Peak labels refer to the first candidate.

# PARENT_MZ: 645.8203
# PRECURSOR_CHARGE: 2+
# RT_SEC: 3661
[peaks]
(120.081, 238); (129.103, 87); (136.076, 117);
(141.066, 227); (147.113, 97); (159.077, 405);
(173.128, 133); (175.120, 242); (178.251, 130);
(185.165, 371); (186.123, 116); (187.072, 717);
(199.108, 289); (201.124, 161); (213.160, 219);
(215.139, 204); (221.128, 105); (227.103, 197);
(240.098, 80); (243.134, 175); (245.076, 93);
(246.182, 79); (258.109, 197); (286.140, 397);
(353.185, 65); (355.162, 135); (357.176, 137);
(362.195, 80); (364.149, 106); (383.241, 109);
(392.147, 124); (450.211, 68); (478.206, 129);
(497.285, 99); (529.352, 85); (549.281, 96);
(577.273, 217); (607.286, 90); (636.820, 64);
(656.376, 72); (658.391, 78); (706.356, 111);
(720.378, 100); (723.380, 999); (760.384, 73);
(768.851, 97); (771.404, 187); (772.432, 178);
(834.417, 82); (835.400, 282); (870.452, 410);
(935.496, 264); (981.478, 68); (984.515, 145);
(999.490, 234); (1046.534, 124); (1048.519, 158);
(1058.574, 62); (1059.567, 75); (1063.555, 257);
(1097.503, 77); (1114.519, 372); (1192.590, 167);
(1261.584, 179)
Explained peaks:
mz,ion
835.400,y7
175.120,y1
215.139,a2
771.404,y7-CH4SO
243.134,b2
1048.519,y9
984.515,y9-CH4SO
357.176,b3
720.378,y6
607.286,y5
656.376,y6-CH4SO
636.820,precursor-H2O++
Peptide: LENVDLN[Deamidated]M[Oxidation]LGR (70%) or something unlisted (30%)

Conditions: The sample was sourced from Moorella thermoacetica ATCC 39073. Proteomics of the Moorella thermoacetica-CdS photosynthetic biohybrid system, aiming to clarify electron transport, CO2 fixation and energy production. Sample conditions: strain: ATCC 39073. Protease for the digest: trypsin. Acquired on Orbitrap Fusion Lumos with HCD.